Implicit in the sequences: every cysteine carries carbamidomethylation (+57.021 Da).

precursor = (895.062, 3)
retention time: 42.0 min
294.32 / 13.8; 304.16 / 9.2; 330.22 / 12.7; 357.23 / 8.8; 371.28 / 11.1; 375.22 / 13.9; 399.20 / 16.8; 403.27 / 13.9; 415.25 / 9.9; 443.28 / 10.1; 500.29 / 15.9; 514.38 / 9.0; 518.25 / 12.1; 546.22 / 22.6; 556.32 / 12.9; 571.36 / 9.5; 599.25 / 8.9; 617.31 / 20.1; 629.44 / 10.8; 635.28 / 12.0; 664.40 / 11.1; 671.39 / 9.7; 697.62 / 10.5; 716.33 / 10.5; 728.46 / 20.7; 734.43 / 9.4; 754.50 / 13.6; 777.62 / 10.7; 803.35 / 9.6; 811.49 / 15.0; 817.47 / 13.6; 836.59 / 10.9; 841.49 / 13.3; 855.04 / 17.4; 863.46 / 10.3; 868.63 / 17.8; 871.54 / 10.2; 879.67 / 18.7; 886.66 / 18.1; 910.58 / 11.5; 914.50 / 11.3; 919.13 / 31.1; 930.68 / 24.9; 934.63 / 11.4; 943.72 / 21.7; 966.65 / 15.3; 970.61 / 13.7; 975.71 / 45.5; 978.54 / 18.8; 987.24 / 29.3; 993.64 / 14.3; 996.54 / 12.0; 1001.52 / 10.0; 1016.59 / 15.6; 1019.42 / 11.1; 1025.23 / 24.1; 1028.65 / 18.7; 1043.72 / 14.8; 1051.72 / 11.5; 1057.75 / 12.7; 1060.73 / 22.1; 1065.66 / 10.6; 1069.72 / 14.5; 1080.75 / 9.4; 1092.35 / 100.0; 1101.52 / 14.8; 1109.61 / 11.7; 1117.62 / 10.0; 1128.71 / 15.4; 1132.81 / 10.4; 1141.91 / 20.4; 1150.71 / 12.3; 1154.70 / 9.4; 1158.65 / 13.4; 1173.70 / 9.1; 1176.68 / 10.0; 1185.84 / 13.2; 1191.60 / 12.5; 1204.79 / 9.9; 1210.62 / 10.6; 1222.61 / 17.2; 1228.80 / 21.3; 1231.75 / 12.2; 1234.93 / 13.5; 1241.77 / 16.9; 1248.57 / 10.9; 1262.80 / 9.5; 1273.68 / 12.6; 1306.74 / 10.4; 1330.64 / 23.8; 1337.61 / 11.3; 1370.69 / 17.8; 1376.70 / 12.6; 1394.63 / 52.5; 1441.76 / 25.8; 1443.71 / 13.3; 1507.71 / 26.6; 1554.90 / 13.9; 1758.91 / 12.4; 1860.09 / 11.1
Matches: unassigned

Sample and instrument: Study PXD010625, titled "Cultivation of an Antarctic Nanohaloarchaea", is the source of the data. The sample: run type: fraction series; organism: Candidatus Nanohaloarchaeum antarcticus with Halorubrum lacusprofundi (enrichment co-culture); material: cells (whole cell protein extract); extract: SDS-PAGE gel slice, in-gel trypsin digest; fraction: gel slice 52-95 kDa. Proteolytic enzyme: trypsin. Run on Orbitrap Fusion Lumos. Fragment tolerance: 0.5 m/z.